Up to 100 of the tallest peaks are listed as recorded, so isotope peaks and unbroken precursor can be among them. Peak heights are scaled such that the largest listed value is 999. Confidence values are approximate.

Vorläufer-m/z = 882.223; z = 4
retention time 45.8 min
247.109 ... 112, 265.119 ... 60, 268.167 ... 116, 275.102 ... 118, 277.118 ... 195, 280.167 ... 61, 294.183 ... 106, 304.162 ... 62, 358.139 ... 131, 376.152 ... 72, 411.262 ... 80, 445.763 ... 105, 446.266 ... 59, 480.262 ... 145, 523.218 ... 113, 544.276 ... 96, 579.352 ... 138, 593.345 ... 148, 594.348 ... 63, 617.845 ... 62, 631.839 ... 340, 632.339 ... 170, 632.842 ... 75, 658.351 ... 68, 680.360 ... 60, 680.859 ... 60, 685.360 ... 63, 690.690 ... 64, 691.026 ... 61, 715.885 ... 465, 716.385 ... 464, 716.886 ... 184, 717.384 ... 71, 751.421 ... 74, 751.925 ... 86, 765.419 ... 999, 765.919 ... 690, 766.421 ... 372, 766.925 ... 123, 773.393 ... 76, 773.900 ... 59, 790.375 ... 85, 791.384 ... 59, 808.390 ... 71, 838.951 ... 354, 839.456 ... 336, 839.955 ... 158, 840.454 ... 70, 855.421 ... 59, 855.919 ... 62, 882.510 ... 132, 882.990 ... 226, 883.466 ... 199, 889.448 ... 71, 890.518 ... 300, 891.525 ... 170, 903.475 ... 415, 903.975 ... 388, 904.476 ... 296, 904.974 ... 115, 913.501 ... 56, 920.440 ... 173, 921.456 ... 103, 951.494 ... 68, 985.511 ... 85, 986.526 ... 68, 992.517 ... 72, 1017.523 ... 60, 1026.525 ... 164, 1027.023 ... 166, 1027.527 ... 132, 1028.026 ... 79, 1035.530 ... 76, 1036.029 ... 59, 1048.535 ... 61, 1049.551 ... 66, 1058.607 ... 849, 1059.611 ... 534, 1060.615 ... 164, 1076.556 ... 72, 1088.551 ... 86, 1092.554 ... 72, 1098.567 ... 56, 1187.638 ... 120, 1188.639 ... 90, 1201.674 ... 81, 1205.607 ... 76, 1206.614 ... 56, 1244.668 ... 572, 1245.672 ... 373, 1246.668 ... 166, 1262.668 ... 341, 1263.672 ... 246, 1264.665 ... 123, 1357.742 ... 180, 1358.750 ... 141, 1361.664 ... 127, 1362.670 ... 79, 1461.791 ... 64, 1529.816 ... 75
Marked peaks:
  294.183 y2 +FK
  480.262 y3 +W
  593.345 y4 +L
  890.518 y7 +PTV
  445.763 y7²⁺
  1058.607 y9 +PA
  1187.638 y10 +E
  1244.668 y11 +G
  1357.742 y12 +L
  1092.554 b9
  1262.668 b11 +GL
  631.839 b11²⁺
  680.360 b12²⁺ +P
  715.885 b13²⁺ +A
  1529.816 b14 +V
  765.419 b14²⁺
  838.951 b15²⁺ +F
  903.475 b16²⁺ +E
  1035.530 b18²⁺ +YT
  690.690 b18³⁺
  1026.525 b18-H2O²⁺
  1076.556 b19-NH3²⁺
  247.109 int. YT-H2O
  265.119 int. YT
  268.167 int. GLP
  277.118 int. FE
  411.262 int. PTVL
  544.276 int. PAVFE
  579.352 int. PAPTVL
  446.266 y7²⁺ 13C
  594.348 y4 13C
  632.339 b11²⁺ 13C
  632.842 b11²⁺ 13C2
  680.859 b12²⁺ 13C
  691.026 b18³⁺ 13C
  716.385 b13²⁺ 13C
  716.886 b13²⁺ 13C2
  717.384 b13²⁺ 13C3
  765.919 b14²⁺ 13C
  766.421 b14²⁺ 13C2
  766.925 b14²⁺ 13C3
  839.456 b15²⁺ 13C
  839.955 b15²⁺ 13C2
  840.454 b15²⁺ 13C3
  891.525 y7 13C
  903.975 b16²⁺ 13C
  904.476 b16²⁺ 13C2
  904.974 b16²⁺ 13C3
  1027.023 b18-H2O²⁺ 13C
  1027.527 b18-H2O²⁺ 13C2
  1028.026 b18-H2O²⁺ 13C3
  1036.029 b18²⁺ 13C
  1059.611 y9 13C
  1060.615 y9 13C2
  1188.639 y10 13C
  1245.672 y11 13C
  1246.668 y11 13C2
  1263.672 b11 13C
  1264.665 b11 13C2
  1358.750 y12 13C
Interpretation: TLKPVH[Carbamidomethyl]C[Carbamidomethyl]AQGLPAVFEYTVLGEPAPTVLWFK (prob. 0.30); else [Carbamidomethyl]-TLKPVHC[Carbamidomethyl]AQGLPAVFEYTVLGEPAPTVLWFK (prob. 0.20); else TLK[Carbamidomethyl]PVHC[Carbamidomethyl]AQGLPAVFEYTVLGEPAPTVLWFK (prob. 0.15); else another sequence or form (prob. 0.35)
These differ only in where the modification sits.

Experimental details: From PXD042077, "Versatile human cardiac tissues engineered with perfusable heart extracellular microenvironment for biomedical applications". Species: Sus scrofa domesticus. Sample conditions: material: decellularized heart extracellular matrix hydrogel. The sample was digested using trypsin. Mass spectrometer Q Exactive HF, fragmentation HCD.